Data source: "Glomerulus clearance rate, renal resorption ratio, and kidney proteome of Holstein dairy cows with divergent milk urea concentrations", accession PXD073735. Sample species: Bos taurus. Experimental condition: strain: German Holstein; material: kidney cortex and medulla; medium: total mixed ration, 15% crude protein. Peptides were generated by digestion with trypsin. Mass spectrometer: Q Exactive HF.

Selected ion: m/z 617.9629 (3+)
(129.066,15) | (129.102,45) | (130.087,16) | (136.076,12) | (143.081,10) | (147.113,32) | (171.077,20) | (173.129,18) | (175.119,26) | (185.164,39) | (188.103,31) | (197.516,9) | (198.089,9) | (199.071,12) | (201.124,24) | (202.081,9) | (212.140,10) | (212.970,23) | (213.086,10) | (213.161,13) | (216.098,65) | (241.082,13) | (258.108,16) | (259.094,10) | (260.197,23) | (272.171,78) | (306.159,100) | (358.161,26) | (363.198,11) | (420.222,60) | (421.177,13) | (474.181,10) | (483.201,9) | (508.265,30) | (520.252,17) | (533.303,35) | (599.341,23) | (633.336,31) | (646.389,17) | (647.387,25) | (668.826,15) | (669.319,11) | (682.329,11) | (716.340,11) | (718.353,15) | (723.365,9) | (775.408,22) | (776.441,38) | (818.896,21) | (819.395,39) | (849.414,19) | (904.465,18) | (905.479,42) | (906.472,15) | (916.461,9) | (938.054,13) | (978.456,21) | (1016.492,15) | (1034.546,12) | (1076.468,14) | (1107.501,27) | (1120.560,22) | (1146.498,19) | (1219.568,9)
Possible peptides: {"NTSNVTKEESELVDMR": "99%"}
Monoisotopic mass: 1850.8680 Da; Explained intensity: 31%; Bonds covered: 10 of 15; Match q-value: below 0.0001; Source protein: Fucose-1-phosphate guanylyltransferase (FPGT, E1B9U5); Position in protein: 319-334; Species: Bos taurus
Ions assigned: y1 (175.119) | a2 (188.103) | b2-H2O (198.089) | b2-NH3 (199.071) | b2 (216.098) | y2 (306.159) | y4 (520.252) | y5 (633.336) | y11^2 (668.826) | y12^2 (718.353) | y14^2 (818.896) | y14^2 isotope (819.395) | y7 (849.414) | y8 (978.456) | y9 (1107.501)